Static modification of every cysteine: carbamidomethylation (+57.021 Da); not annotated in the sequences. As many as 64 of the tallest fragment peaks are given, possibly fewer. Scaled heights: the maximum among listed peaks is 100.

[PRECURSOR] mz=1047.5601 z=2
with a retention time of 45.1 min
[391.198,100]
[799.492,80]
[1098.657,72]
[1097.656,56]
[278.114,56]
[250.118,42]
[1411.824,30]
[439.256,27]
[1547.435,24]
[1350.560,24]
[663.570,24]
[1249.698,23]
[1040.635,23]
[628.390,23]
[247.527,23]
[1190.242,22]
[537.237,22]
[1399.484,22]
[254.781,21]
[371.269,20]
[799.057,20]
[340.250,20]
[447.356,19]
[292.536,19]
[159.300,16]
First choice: NYLYETNVGAGLPLIDTIK, probability 90%
Modified residues: none
Molecular formula: C96H152N22O30
Theoretical neutral mass: 2093.1045 Da
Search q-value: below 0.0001
Residues whose order the peaks leave open: N1-Y2, Y4-E5, T6-V8, A10-L12, P13-K19
Annotated peaks:
250.118,a2
278.114,b2
391.198,b3
439.256,internal PLID
537.237,b4-NH3
799.492,y7
1040.635,y10
1097.656,y11
1098.657,y11+i
1411.824,y14

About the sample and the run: This sample is of Flavobacterium johnsoniae UW101 origin. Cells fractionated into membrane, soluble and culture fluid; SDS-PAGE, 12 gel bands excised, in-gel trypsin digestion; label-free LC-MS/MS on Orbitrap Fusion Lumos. Experimental condition: strain: UW101; extract: SDS-PAGE gel bands, trypsin digest. Peptides were generated by digestion with trypsin. Acquisition instrument: Orbitrap Fusion Lumos.